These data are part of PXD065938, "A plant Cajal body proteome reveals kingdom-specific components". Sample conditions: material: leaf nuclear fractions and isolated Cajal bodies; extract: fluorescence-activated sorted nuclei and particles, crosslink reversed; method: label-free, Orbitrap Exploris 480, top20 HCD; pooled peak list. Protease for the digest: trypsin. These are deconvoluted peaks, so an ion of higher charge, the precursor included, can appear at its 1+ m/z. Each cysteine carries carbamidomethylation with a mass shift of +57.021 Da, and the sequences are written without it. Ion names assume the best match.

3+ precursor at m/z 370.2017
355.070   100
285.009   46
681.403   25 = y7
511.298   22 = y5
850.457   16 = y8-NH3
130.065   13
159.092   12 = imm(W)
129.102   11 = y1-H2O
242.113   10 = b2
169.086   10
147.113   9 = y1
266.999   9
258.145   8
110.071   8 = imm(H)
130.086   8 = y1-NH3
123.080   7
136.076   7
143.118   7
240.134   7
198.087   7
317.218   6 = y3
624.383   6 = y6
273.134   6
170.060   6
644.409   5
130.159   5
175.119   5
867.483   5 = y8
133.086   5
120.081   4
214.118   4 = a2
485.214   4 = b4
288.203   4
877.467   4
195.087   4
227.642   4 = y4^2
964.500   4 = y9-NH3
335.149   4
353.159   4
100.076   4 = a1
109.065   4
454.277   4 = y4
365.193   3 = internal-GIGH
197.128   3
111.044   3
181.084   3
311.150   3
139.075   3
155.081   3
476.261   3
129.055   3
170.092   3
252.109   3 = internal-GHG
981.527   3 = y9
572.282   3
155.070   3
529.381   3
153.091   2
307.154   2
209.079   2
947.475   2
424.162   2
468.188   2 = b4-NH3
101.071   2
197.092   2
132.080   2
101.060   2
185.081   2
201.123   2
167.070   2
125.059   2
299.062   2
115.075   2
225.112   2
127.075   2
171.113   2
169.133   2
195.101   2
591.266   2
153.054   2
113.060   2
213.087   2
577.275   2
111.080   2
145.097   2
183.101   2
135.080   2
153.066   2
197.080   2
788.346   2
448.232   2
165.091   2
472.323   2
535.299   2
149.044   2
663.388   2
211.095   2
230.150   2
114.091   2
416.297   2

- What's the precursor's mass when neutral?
  A neutral mass of 1107.583 Da follows from (m/z − 1.00728) × 3.

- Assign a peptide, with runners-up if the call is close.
    [Delta:H(2)C(2)]-TNWGIGHGLK [high, 85%]

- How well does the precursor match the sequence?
  m/z (calc) = 370.2015; error = +0.7 ppm.

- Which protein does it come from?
  Photosystem I P700 chlorophyll a apoprotein A1 (psaA, Q3C1H8, Nicotiana sylvestris), residues 311 to 320.

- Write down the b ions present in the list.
  b2 and b4.